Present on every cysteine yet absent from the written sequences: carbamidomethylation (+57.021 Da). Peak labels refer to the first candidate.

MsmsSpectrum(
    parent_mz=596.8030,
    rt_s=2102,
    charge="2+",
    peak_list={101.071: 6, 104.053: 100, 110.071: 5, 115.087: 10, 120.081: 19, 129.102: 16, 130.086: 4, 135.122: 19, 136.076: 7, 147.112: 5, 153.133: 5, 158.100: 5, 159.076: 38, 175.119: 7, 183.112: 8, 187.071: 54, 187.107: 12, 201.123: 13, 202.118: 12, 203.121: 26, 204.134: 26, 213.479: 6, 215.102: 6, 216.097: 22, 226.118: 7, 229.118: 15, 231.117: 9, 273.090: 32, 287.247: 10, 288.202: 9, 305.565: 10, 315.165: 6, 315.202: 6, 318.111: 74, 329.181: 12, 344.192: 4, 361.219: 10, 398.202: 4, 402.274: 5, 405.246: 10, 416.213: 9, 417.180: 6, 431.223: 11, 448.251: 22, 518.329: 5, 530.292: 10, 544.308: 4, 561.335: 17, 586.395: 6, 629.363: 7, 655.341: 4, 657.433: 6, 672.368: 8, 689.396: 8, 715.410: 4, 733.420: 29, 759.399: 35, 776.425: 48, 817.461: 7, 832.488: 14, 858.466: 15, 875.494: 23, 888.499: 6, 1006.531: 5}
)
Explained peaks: y1 +K 147.112, y2 +G 204.134, y3 +R(+0.98) 361.219, y4 +S 448.251, y5 +L 561.335, y6 +Q 689.396, y7 +S 776.425, y8 +V 875.494, y9 +M 1006.531, b2 +DA 187.071, b3 +M 318.111, b4 +V 417.180, y1-H2O 129.102, y1-NH3 130.086, y2-NH3 187.107, y3-NH3 344.192, y4-NH3 431.223, y5-NH3 544.308, y6-NH3 672.368, y7-NH3 759.399, y8-NH3 858.466, a2 159.076, internal LS-H2O 183.112, internal LS 201.123, internal MV-CO 203.121, internal SQ 216.097, internal MV 231.117, internal VSQ 315.165, internal SQL 329.181, internal SQLS 416.213, Q immonium 101.071, M immonium 104.053
Peptide candidates:
1. DAMVSQLSR(+0.98)GK [90%]
Modified residues: citrullination on R9
Chemical formula: C48H85N15O18S
Calculated monoisotopic mass: 1191.5918 Da
Precursor error: -0.3 ppm
Explained intensity: 68%
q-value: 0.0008
Protein's organism: Mus musculus
Neutral mass: 1191.591 Da
Stretches of unproven order: D1-A2

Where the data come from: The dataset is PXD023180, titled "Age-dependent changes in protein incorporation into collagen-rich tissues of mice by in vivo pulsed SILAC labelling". Derived from Mus musculus. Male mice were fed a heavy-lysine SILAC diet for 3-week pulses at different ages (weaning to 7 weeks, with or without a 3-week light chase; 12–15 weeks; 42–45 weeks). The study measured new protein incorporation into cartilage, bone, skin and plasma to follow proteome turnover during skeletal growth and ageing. Experimental condition: treatment: pulsed SILAC heavy lysine diet. Proteins were cut into peptides with trypsin. Method used for fragmentation: HCD.